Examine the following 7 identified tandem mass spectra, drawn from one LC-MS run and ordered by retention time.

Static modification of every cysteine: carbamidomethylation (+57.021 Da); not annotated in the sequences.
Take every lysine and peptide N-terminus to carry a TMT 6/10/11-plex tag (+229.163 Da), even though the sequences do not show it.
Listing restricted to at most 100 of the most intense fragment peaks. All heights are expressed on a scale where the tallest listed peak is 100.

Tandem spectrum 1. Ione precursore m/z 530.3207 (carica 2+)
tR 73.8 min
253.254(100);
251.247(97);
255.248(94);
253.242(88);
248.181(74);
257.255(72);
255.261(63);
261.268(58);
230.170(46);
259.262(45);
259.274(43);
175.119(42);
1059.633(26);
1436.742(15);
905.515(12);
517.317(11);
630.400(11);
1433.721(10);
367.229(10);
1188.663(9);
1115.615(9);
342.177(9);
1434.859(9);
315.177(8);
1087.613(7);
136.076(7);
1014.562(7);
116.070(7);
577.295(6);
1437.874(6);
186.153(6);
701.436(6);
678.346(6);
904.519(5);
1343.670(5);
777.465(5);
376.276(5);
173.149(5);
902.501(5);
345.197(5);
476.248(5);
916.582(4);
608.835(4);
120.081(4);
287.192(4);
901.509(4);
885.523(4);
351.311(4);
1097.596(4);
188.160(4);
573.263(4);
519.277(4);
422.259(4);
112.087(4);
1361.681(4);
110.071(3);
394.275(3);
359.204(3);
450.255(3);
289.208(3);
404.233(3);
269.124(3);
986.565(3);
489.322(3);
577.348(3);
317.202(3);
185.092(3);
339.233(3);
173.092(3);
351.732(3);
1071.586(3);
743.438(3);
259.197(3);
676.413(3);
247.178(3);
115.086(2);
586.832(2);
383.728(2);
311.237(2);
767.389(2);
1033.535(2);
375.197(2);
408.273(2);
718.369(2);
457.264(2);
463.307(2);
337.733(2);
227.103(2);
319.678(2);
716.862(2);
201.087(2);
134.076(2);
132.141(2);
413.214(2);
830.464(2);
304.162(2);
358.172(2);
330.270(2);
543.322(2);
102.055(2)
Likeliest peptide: SSILAPSR (confidence 90%)
Precursor error: -1.7 ppm
Explained intensity: 15%
Precursor neutral mass: 1058.627 Da
Annotated peaks: 175.119 y1+, 359.204 y3+, 543.322 y5+, 743.438 y7+, 317.202 b1+, 404.233 b2+, 517.317 b3+, 630.400 b4+, 701.436 b5+, 885.523 b7+, 342.177 y3-NH3+, 413.214 y4-NH3+, 289.208 a1+, 489.322 a3+, 1059.633 p+, 112.087 imm. R-NH3, 230.170 cleaved tag

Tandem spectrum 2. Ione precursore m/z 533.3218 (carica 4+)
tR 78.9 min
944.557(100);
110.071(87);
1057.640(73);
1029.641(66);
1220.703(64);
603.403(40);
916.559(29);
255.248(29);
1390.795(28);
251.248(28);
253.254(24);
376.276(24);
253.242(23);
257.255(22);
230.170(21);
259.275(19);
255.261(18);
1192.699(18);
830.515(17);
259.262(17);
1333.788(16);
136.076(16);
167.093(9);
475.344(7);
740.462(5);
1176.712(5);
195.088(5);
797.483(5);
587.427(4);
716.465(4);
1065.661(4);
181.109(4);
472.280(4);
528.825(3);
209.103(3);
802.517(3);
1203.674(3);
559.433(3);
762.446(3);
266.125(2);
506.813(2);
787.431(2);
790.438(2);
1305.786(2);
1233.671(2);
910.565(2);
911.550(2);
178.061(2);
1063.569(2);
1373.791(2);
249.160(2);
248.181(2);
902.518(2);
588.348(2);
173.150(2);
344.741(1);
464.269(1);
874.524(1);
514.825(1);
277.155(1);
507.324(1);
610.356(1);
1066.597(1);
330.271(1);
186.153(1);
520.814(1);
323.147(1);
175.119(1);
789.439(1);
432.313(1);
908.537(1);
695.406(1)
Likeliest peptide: KENNIYLGHAGVK (confidence 99%)
Precursor error: +0.7 ppm
Explained intensity: 69%
Precursor neutral mass: 2129.258 Da
Annotated peaks: 376.276 y1+, 475.344 y2+, 603.403 y4+, 740.462 y5+, 797.483 y6+, 910.565 y7+, 587.427 b1+, 716.465 b2+, 830.515 b3+, 944.557 b4+, 1057.640 b5+, 1220.703 b6+, 1333.788 b7+, 464.269 b4-NH3++, 520.814 b5-NH3++, 1203.674 b6-NH3+, 1373.791 b8-NH3+, 559.433 a1+, 802.517 a3+, 916.559 a4+, 1029.641 a5+, 1305.786 a7+, 167.093 GH-CO internal, 181.109 HA-CO internal, 195.088 GH internal, 209.103 HA internal, 249.160 IY-CO internal, 266.125 GHA internal, 277.155 IY internal, 323.147 GHAG internal, 110.071 imm. H, 136.076 imm. Y, 230.170 cleaved tag

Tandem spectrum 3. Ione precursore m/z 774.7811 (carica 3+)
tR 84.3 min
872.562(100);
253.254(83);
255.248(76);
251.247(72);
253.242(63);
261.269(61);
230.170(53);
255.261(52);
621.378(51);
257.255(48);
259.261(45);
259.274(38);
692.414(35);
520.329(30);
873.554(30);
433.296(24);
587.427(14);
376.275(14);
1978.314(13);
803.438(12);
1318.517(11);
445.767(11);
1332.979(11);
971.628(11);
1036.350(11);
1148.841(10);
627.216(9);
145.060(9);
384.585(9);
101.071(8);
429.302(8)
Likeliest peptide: KIGDVVGSSGGSQATSGK (confidence 90%)
Precursor error: +2.4 ppm
Explained intensity: 34%
Precursor neutral mass: 2321.321 Da
Annotated peaks: 376.275 y1+, 433.296 y2+, 520.329 y3+, 621.378 y4+, 692.414 y5+, 587.427 b1+, 872.562 b4+, 971.628 b5+, 803.438 y6-NH3+, 101.071 imm. Q, 230.170 cleaved tag

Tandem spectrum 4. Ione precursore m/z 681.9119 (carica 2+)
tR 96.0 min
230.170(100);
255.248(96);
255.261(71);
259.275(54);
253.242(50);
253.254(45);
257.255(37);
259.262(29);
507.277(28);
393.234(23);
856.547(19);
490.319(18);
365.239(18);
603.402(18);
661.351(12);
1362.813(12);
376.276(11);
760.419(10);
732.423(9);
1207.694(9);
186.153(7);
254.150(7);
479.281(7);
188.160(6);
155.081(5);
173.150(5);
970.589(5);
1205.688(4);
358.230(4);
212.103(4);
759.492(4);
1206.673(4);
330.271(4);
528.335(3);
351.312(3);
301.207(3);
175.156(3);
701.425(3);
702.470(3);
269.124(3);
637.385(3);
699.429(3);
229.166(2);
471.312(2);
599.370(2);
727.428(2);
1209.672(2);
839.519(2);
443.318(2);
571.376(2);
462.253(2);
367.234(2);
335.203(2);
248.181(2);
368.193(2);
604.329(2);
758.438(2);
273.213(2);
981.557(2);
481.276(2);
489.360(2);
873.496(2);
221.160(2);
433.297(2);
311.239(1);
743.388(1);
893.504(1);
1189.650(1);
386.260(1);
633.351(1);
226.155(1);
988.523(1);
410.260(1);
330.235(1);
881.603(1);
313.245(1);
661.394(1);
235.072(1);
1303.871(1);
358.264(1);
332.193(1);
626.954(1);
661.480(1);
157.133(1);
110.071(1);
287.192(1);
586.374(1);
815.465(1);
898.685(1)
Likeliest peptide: YNPGVLNK (confidence 99%)
Precursor error: +1.4 ppm
Explained intensity: 39%
Precursor neutral mass: 1361.809 Da
Annotated peaks: 376.276 y1+, 490.319 y2+, 603.402 y3+, 702.470 y4+, 759.492 y5+, 856.547 y6+, 970.589 y7+, 393.234 b1+, 507.277 b2+, 604.329 b3+, 661.351 b4+, 760.419 b5+, 873.496 b6+, 358.264 y1-H2O+, 586.374 y3-NH3+, 839.519 y6-NH3+, 743.388 b5-NH3+, 365.239 a1+, 479.281 a2+, 633.351 a4+, 732.423 a5+, 1362.813 p+, 254.150 PGV internal, 269.124 NPG internal, 367.234 PGVL internal, 368.193 NPGV internal, 481.276 PGVLN internal, 230.170 cleaved tag

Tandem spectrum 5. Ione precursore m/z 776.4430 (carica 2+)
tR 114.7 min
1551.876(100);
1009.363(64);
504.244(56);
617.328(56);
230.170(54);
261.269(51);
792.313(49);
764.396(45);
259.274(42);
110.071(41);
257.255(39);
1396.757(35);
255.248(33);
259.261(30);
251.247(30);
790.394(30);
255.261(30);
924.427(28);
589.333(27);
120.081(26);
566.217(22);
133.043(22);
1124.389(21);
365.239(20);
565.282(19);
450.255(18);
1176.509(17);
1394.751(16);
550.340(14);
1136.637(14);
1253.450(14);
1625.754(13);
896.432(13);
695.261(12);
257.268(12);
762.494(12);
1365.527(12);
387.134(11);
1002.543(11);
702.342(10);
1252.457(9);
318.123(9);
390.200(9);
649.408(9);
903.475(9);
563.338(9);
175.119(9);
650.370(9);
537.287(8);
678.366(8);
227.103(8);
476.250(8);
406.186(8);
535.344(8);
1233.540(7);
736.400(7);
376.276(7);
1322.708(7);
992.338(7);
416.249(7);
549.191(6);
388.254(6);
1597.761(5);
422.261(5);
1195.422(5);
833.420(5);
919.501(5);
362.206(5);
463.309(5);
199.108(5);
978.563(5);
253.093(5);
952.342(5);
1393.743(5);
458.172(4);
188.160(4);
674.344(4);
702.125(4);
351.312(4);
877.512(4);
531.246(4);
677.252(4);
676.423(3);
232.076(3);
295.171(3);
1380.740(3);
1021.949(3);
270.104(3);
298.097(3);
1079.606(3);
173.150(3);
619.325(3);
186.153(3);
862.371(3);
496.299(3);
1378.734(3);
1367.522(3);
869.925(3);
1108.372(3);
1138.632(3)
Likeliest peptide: WGTTDIVSSK (confidence 90%)
Precursor error: +0.3 ppm
Explained intensity: 19%
Precursor neutral mass: 1550.871 Da
Annotated peaks: 376.276 y1+, 463.309 y2+, 550.340 y3+, 649.408 y4+, 762.494 y5+, 877.512 y6+, 978.563 y7+, 1079.606 y8+, 1136.637 y9+, 416.249 b1+, 790.394 b5+, 903.475 b6+, 1002.543 b7+, 388.254 a1+, 1551.876 p+, 230.170 cleaved tag

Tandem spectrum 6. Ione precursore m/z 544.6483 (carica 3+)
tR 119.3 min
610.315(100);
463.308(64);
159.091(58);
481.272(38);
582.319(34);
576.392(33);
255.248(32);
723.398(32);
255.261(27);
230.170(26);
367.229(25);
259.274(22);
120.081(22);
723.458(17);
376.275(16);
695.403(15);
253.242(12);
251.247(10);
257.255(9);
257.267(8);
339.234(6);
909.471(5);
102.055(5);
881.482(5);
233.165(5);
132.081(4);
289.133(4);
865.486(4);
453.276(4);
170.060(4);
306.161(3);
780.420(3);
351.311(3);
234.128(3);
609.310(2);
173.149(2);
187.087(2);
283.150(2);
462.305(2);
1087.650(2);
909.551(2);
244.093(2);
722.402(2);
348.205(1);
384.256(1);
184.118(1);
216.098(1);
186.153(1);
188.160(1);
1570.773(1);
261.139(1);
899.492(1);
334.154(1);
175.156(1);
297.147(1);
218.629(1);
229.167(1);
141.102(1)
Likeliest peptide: HNEIWFISK (confidence 99%)
Precursor error: -0.4 ppm
Explained intensity: 74%
Precursor neutral mass: 1630.923 Da
Annotated peaks: 376.275 y1+, 463.308 y2+, 576.392 y3+, 723.458 y4+, 367.229 b1+, 184.118 b1++, 481.272 b2+, 610.315 b3+, 723.398 b4+, 909.471 b5+, 297.147 b3-NH3++, 339.234 a1+, 453.276 a2+, 582.319 a3+, 695.403 a4+, 881.482 a5+, 216.098 NE-CO internal, 244.093 NE internal, 306.161 WF-CO internal, 334.154 WF internal, 102.055 imm. E, 120.081 imm. F, 159.091 imm. W, 230.170 cleaved tag

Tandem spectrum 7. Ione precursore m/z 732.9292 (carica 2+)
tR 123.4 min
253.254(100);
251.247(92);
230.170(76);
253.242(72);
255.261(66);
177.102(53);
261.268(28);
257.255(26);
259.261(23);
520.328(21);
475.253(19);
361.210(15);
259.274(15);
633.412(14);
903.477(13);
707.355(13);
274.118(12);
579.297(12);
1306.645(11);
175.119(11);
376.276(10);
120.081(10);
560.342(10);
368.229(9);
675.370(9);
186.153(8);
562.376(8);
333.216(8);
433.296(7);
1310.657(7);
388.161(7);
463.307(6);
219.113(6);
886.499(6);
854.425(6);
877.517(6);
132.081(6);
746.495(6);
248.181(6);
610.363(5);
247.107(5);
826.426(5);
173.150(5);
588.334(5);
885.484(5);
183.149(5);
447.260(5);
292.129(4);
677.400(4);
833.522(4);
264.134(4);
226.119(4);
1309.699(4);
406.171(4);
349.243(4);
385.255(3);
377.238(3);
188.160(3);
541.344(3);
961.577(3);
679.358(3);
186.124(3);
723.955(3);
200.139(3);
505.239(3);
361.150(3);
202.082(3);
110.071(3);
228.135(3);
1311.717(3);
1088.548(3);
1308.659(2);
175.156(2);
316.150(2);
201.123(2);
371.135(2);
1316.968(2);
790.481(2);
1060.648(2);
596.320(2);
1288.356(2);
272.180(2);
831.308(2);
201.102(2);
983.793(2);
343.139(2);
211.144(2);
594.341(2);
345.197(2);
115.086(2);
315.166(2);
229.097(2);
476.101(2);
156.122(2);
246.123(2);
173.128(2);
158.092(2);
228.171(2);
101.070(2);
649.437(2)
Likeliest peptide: MNISLDVSK (confidence 90%)
Precursor error: +1.0 ppm
Explained intensity: 19%
Precursor neutral mass: 1463.844 Da
Annotated peaks: 376.276 y1+, 463.307 y2+, 562.376 y3+, 677.400 y4+, 790.481 y5+, 877.517 y6+, 361.210 b1+, 475.253 b2+, 588.334 b3+, 675.370 b4+, 903.477 b6+, 333.216 a1+, 447.260 a2+, 560.342 a3+, 230.170 cleaved tag

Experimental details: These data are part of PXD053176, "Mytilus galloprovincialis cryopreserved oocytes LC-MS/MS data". Sample source (organism): Mytilus galloprovincialis. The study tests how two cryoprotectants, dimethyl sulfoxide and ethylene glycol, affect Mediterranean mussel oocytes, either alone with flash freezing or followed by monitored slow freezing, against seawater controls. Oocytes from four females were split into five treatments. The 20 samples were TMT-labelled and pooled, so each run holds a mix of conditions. Proteins were subjected to digestion with trypsin. Instrument of acquisition: LTQ Orbitrap Elite.